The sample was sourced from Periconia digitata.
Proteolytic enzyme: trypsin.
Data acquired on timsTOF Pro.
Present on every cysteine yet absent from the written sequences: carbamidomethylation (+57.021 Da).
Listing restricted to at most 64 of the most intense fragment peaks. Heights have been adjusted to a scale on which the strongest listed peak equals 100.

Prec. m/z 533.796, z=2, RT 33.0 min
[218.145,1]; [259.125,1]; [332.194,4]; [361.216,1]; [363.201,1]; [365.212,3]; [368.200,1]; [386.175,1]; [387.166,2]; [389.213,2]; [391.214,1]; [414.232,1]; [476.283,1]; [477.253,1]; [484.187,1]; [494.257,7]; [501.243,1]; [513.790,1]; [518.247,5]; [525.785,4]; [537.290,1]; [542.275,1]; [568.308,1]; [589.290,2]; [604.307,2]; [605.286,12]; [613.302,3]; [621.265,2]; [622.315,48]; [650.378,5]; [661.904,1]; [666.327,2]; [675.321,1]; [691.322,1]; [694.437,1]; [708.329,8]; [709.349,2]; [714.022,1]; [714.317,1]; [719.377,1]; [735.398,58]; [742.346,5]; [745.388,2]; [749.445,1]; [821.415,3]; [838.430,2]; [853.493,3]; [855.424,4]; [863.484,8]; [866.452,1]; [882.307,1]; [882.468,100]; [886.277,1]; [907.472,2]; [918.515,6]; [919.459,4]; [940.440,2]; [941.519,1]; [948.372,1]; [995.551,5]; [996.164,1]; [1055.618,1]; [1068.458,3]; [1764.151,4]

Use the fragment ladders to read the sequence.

For the precursor at m/z 533.796 in charge state 2+, the neutral mass is 1065.577 Da.

y ions in order from the C-terminus, measured from water plus a proton (19.018):
y2 218.145: +199.127 = a gap that could be A + K
y3 365.212: +147.067 = F
y4 494.257: +129.045 = E
y5 622.315: +128.058 = Q
y6 735.398: +113.083 = L/I
y7 882.468: +147.070 = F
y8 995.551: +113.083 = L/I
From the last y ion to the intact peptide (MH+): 71.03 = A

So far the sequence reads ALFLQEF[gap 199.127], with masses in place of the unread parts. Read L as L or I.

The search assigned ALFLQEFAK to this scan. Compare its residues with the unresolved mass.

199.127: AK, 199.132 by calculation
Whole peptide: calculated 1065.586 Da, measured 1065.577.

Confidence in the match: 0.99
Fragment annotation: 218.15 (y(2)) | 365.21 (y(3)) | 494.26 (y(4)) | 622.32 (y(5)) | 735.40 (y(6)) | 368.20 (y(6)++) | 882.47 (y(7)) | 995.55 (y(8)) | 332.19 (b(3)) | 604.31 (y(5)-H2O) | 605.29 (y(5)-NH3) | 389.21 (FLQ internal)